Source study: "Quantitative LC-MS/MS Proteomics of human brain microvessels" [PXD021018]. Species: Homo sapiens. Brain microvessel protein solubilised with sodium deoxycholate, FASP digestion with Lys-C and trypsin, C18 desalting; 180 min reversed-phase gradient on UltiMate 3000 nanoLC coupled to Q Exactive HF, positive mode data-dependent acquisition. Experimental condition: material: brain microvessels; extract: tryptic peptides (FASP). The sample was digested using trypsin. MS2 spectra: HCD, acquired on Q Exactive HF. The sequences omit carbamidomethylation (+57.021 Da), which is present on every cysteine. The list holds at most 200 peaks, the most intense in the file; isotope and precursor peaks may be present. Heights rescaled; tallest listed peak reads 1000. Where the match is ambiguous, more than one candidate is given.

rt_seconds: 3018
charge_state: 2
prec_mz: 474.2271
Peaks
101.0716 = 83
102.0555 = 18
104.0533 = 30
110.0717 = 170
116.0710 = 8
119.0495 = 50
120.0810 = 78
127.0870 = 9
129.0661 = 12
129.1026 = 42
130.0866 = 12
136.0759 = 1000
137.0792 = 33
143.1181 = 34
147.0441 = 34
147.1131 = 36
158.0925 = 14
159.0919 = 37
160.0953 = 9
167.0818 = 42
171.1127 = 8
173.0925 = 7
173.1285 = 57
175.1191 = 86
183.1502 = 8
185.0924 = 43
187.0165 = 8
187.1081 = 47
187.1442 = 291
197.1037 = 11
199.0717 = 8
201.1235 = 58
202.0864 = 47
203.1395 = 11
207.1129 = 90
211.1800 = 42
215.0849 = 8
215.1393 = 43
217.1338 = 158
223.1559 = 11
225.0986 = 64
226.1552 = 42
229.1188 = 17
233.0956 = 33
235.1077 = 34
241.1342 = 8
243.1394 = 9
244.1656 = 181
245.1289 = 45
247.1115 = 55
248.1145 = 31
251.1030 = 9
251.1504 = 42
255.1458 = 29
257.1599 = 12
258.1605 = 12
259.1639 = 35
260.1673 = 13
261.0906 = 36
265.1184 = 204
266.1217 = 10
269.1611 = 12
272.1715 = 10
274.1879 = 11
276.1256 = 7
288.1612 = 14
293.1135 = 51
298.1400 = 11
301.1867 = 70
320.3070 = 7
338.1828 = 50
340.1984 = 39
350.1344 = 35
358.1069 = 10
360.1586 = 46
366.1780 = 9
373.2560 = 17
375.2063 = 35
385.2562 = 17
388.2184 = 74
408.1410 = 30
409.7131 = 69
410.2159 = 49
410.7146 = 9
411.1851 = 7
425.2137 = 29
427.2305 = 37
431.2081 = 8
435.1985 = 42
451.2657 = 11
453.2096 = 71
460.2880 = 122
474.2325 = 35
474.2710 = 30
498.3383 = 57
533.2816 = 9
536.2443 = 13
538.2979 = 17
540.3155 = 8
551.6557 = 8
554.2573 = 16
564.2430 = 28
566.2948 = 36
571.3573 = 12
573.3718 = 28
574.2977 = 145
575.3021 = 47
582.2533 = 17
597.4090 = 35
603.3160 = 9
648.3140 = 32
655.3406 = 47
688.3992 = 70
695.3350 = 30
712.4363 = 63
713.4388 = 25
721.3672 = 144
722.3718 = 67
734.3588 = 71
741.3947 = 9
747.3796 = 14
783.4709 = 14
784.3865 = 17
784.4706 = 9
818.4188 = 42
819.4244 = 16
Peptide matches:
1. YEDLSHLA: 75%
Neutral mass: 946.440 Da
Peak assignments:
* 102.0555 = Imm-E
* 110.0717 = Imm-H
* 136.0759 = Imm-Y
* 137.0792 = Imm-Y 13C
* 203.1395 = y2
* 265.1184 = a2
* 266.1217 = a2 13C
* 293.1135 = b2
* 338.1828 = int(LSH)
* 340.1984 = y3
* 408.1410 = b3
* 427.2305 = y4
* 451.2657 = int(LSHL)
* 453.2096 = int(DLSH)
* 540.3155 = y5
* 655.3406 = y6
* 784.3865 = y7